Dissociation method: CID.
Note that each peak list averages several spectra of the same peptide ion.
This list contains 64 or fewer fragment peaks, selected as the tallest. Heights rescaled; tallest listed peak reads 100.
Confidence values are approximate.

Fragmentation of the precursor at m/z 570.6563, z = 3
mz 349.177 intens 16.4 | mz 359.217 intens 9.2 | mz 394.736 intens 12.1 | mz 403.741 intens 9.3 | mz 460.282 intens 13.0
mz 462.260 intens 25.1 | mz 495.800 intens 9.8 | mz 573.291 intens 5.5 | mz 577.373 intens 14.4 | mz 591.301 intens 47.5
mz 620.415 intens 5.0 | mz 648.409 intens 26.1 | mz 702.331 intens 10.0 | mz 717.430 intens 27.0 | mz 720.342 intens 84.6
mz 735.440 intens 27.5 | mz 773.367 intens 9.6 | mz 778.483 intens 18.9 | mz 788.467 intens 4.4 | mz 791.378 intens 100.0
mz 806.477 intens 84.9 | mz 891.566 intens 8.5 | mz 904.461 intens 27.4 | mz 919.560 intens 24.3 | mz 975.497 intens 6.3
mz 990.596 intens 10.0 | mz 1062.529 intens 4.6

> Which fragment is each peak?
349.177 (y3 +SSR), 462.260 (y4 +L), 591.301 (y5 +E), 720.342 (y6 +E), 791.378 (y7 +A), 904.461 (y8 +L), 975.497 (y9 +A), 1062.529 (y10 +S), 577.373 (b5), 648.409 (b6 +A), 735.440 (b7 +S), 806.477 (b8 +A), 403.741 (b8²⁺), 919.560 (b9 +L), 460.282 (b9²⁺), 990.596 (b10 +A), 495.800 (b10²⁺), 573.291 (y5-H2O), 702.331 (y6-H2O), 773.367 (y7-H2O), 717.430 (b7-H2O), 359.217 (b7-H2O²⁺), 788.467 (b8-H2O), 394.736 (b8-H2O²⁺), 620.415 (a6), 778.483 (a8), 891.566 (a9)

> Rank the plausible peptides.
1. LRPPLASALAEELSSR	0.99

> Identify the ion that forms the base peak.
Peak m/z 791.378 -> y7: the last 7 residues (AEELSSR), charge 1+.

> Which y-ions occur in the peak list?
y3, y4, y5, y6, y7, y8, y9 and y10.

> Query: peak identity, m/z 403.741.
The ion at m/z 403.741 is b8²⁺, corresponding to the first 8 residues (LRPPLASA), charge 2+.

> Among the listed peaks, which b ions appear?
b5, b6, b7, b8, b9 and b10.